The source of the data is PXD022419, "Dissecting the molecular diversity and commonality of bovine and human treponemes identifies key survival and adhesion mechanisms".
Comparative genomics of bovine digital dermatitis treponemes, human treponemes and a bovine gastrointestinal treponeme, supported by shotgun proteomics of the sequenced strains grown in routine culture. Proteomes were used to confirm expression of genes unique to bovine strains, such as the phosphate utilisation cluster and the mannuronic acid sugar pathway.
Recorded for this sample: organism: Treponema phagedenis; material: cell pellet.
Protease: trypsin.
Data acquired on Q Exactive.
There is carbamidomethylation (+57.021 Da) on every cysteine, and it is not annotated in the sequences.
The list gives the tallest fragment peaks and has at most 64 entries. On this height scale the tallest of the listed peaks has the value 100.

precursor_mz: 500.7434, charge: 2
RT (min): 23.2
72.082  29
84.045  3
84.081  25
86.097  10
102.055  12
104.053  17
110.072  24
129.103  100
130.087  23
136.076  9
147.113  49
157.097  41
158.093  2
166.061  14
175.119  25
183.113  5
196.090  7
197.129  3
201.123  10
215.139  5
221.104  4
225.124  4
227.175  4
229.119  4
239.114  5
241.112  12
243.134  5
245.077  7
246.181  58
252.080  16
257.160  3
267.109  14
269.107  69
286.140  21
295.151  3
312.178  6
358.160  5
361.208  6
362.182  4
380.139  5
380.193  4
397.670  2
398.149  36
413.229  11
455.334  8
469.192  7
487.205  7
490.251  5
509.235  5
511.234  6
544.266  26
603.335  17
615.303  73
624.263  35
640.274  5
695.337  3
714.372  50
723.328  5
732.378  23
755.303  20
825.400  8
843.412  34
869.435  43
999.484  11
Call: MHELEDVK 0.99
Formula: C42H69N11O15S; Theoretical neutral mass: 999.4695 Da; Bonds covered: 7 of 7; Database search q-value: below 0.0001; From protein: Butyryl-CoA:acetate CoA-transferase (cat, A0A0B7GYD7); Residues: 47-54; Order not fixed by the main ion series: none
What each peak is:
* 72.082 = imm(V)
* 84.045 = imm(E-H2O)
* 84.081 = imm(K-NH3)
* 86.097 = imm(L/I)
* 102.055 = imm(E)
* 104.053 = imm(M)
* 110.072 = imm(H)
* 129.103 = y1-H2O
* 130.087 = y1-NH3
* 147.113 = y1
* 215.139 = internal-EL-CO
* 225.124 = internal-EL-H2O
* 239.114 = internal-HE-CO
* 241.112 = a2
* 243.134 = internal-EL
* 245.077 = internal-ED
* 246.181 = y2
* 267.109 = internal-HE
* 269.107 = b2
* 358.160 = internal-LED
* 361.208 = y3
* 362.182 = internal-HEL-H2O
* 380.139 = b3-H2O
* 380.193 = internal-HEL
* 398.149 = b3
* 487.205 = internal-ELED
* 490.251 = y4
* 509.235 = internal-HELE
* 511.234 = b4
* 603.335 = y5
* 640.274 = b5
* 714.372 = y6-H2O
* 732.378 = y6
* 755.303 = b6
* 869.435 = y7
Apparently also in the isolation window: GVEVAMTHR, charge 2, m/z 500.26; its peaks: b2 157.097, y1 175.119, b3 286.140, y2 312.178, y3 413.229, y4 544.266, y5 615.303, y7 843.412